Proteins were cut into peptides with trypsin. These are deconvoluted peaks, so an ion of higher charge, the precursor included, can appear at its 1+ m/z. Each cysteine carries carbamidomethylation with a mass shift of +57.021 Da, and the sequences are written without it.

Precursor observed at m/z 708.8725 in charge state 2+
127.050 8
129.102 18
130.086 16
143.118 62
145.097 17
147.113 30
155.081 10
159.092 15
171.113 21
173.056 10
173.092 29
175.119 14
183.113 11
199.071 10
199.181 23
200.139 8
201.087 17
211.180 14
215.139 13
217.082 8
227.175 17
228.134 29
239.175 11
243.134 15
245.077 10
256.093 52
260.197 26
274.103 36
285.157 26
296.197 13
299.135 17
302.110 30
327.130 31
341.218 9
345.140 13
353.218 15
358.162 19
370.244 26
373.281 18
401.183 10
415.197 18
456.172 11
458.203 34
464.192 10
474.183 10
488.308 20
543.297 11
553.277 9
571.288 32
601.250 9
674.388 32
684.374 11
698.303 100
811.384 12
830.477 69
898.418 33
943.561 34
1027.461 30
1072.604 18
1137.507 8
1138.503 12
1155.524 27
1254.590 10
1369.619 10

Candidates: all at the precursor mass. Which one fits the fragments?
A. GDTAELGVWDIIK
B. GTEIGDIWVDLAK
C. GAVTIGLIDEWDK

Best fit: A
Number of matched b and y ions: 12 for A, 1 for B and 2 for C.

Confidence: near certain, 99%
Peak assignments:
129.102 → y1-H2O+
130.086 → y1-NH3+
147.113 → y1+
159.092 → imm(W)
173.056 → b2+
256.093 → b3-H2O+
260.197 → y2+
274.103 → b3+
327.130 → b4-H2O+
345.140 → b4+
373.281 → y3+
401.183 → int. VWD
415.197 → int. WDI
456.172 → b5-H2O+
458.203 → int. GVWD
474.183 → b5+
488.308 → y4+
674.388 → y5+
830.477 → y7+
943.561 → y8+
1072.604 → y9+